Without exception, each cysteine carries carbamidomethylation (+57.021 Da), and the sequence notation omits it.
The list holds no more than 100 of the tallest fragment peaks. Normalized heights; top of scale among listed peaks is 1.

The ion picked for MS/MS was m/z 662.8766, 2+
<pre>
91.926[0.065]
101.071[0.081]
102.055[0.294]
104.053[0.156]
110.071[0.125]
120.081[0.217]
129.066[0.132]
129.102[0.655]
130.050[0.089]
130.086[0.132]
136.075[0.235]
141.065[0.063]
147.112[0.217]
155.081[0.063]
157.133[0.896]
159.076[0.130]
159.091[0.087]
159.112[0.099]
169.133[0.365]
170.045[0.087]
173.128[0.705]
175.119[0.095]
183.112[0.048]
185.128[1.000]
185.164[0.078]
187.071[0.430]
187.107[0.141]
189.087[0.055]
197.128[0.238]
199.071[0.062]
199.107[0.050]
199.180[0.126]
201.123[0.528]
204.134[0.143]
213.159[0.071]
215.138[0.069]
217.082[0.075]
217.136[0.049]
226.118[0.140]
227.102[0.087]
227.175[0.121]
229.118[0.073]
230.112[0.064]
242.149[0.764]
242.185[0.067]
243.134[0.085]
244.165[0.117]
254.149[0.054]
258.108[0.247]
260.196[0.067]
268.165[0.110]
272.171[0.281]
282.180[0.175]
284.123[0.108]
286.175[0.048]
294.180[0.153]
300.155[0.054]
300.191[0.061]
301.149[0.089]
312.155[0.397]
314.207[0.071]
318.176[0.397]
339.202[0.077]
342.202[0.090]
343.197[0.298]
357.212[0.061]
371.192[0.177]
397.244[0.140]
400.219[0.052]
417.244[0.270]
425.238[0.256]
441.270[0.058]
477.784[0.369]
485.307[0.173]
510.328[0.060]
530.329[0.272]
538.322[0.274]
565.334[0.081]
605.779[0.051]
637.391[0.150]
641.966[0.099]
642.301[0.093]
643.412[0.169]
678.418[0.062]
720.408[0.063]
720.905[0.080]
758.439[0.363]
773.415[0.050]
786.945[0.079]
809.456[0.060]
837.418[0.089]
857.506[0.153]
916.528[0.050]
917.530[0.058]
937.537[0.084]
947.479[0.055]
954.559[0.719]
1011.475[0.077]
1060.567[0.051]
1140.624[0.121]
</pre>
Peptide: LAGEPVDILVNGK
ID confidence: 0.99
Elemental formula: C59H101N15O19; Error: -0.9 ppm; Intensity explained: 54%; Backbone bonds with an ion: 11 of 12; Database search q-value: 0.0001; Measured neutral mass: 1323.739 Da; Residues whose order the peaks leave open: L1-A2
What each peak is:
immonium E 102.06
y1-H2O 129.10
y1-NH3 130.09
y1 147.11
a2 157.13
b2 185.13
y2-NH3 187.11
y2 204.13
b3 242.15
int AGE 258.11
int GEP 284.12
y3-NH3 301.15
int PVD 312.16
y3 318.18
int DIL 342.20
a4 343.20
b4 371.19
y4-NH3 400.22
y4 417.24
int PVDI 425.24
int VDIL 441.27
y9^2 477.78
y5 530.33
int PVDIL 538.32
int PVDILV 637.39
y6 643.41
y7 758.44
y8 857.51
y9-NH3 937.54
y9 954.56
y11 1140.62

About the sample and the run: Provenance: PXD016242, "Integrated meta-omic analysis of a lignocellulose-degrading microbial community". Recorded for this sample: organism: SEM1b microbial consortium (Ruminiclostridium thermocellum, Coprothermobacter proteolyticus, Methanothermobacter thermautotrophicus and others); material: cells from culture; medium: spruce cellulose medium; time: 18 h. The protease here was trypsin. Measured on Q Exactive (HCD).